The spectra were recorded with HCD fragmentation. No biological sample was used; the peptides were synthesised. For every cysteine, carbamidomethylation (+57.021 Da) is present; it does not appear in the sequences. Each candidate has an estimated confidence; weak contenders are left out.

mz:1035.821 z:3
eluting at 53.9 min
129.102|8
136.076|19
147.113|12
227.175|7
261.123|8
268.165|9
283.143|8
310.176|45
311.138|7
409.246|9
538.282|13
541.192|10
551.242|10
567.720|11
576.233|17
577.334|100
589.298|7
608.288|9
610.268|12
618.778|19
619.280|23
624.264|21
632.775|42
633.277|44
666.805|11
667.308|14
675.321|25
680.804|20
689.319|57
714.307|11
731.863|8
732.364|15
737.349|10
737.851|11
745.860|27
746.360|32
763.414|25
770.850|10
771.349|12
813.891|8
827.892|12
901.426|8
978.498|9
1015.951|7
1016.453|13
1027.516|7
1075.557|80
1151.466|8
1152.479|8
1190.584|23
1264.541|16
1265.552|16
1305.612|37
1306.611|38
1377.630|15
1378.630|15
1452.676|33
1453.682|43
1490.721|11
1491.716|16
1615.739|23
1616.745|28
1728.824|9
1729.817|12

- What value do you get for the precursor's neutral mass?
  Subtract 1.00728 from the m/z and multiply the result by 3: 3104.441 Da.

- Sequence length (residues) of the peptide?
  It contains 25 residues.

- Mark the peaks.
  577.334 (y5), 1075.557 (y9), 689.319 (b11^2), 310.176 (y2), 633.277 (b10^2+i), 1453.682 (y12+i), 632.775 (b10^2), 1306.611 (y11+i), 1305.612 (y11), 1452.676 (y12), 746.360 (b12^2+i), 1616.745 (y13+i), 745.860 (b12^2), 763.414 (y6), 1190.584 (y10), 1615.739 (y13), 624.264 (b10-17^2), 680.804 (b11-17^2), 136.076 (Y immonium), 576.233 (b9^2), 1265.552 (b10+i), 1491.716 (b12+i), 1264.541 (b10), 1378.630 (b11+i), 1377.630 (b11), 538.282 (y9^2), 1016.453 (b16^2+i), 1729.817 (y14+i), 147.113 (y1), 567.720 (b9-17^2), 1490.721 (b12), 737.851 (b12-17^2+i), 541.192 (int. YFDD), 737.349 (b12-17^2), 268.165 (int. PAV), 1728.824 (y14), 978.498 (y8), 409.246 (y3), 1152.479 (b9+i), 261.123 (b2), 129.102 (y1-18), 1151.466 (b9), 283.143 (int. YF-28), 227.175 (int. IL), 589.298 (b5), 311.138 (int. YF), 1015.951 (b16^2)

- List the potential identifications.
  YPEAKCCQNILLYFDDPSQWPAVYK - 99%

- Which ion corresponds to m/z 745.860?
  The identity of the m/z 745.860 peak is b12^2: the first 12 residues (YPEAKCCQNILL), charge 2+.

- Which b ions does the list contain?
  b2, b5, b9, b10, b11, b12 and b16.

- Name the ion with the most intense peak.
  m/z 577.334 is y5: the last 5 residues (PAVYK), charge 1+.